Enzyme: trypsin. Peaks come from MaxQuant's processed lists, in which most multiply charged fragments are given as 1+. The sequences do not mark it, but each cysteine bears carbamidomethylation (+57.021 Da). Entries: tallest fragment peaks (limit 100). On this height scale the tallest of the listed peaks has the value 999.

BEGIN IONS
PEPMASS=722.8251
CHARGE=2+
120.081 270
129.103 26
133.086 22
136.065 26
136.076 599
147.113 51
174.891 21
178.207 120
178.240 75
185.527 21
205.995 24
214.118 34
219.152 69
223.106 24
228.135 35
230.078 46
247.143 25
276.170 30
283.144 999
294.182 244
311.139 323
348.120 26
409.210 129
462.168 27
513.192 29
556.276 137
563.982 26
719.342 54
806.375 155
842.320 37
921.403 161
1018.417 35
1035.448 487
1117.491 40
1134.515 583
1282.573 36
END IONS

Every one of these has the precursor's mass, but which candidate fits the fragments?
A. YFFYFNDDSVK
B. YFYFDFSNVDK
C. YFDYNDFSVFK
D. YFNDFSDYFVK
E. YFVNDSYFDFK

E, namely YFVNDSYFDFK. b and y ions matched: 3 for A, 3 for B, 4 for C, 3 for D and 10 for E.

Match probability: 99%
Labelled peaks: {"immonium F": 120.081, "y1-H2O": 129.103, "immonium Y": 136.076, "y1": 147.113, "int(VN)": 214.118, "int(FV-CO)": 219.152, "int(ND)": 230.078, "int(FV)": 247.143, "y2-H2O": 276.170, "a2": 283.144, "y2": 294.182, "b2": 311.139, "y3": 409.210, "y4": 556.276, "y5": 719.342, "y6": 806.375, "y7": 921.403, "y8": 1035.448, "y9-NH3": 1117.491, "y9": 1134.515}